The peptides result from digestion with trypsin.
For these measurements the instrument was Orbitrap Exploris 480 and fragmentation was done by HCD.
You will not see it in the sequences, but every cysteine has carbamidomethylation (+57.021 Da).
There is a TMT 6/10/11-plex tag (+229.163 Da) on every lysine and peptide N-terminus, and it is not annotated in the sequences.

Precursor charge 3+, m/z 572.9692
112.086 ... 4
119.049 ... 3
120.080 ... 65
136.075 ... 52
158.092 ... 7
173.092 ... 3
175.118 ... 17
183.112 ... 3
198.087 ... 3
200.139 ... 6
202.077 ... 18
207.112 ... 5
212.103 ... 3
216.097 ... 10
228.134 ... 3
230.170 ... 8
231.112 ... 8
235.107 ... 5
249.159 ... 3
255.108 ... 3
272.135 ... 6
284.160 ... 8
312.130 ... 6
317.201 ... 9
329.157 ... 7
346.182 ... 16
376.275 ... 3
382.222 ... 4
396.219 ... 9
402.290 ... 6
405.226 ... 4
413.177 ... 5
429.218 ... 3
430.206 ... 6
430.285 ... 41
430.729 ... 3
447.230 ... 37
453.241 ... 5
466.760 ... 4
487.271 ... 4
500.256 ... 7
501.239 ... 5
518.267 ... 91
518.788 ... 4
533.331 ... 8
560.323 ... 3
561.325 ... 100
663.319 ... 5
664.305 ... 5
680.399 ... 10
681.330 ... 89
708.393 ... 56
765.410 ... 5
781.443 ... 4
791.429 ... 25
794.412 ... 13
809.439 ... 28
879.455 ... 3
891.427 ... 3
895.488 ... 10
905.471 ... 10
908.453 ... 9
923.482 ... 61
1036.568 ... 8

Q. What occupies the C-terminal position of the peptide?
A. Arginine (R).

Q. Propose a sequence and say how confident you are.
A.
* SLMFTNLYATGNR [99%]

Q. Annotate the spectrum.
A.
175.118  y1
346.182  y3
447.230  y4
518.267  y5
681.330  y6
794.412  y7
908.453  y8
317.201  b1
430.285  b2
561.325  b3
708.393  b4
809.439  b5
923.482  b6
1036.568  b7
158.092  y1-NH3
272.135  y2-NH3
329.157  y3-NH3
429.218  y4-H2O
430.206  y4-NH3
500.256  y5-H2O
501.239  y5-NH3
663.319  y6-H2O
664.305  y6-NH3
891.427  y8-NH3
791.429  b5-H2O
905.471  b6-H2O
402.290  a2
533.331  a3
680.399  a4
781.443  a5
895.488  a6
173.092  int(AT)
198.087  int(TN-H2O)
200.139  int(NL-CO)
207.112  int(YA-CO)
216.097  int(TN)
228.134  int(NL)
235.107  int(YA)
112.086  immonium R-NH3
120.080  immonium F
136.075  immonium Y
230.170  whole tag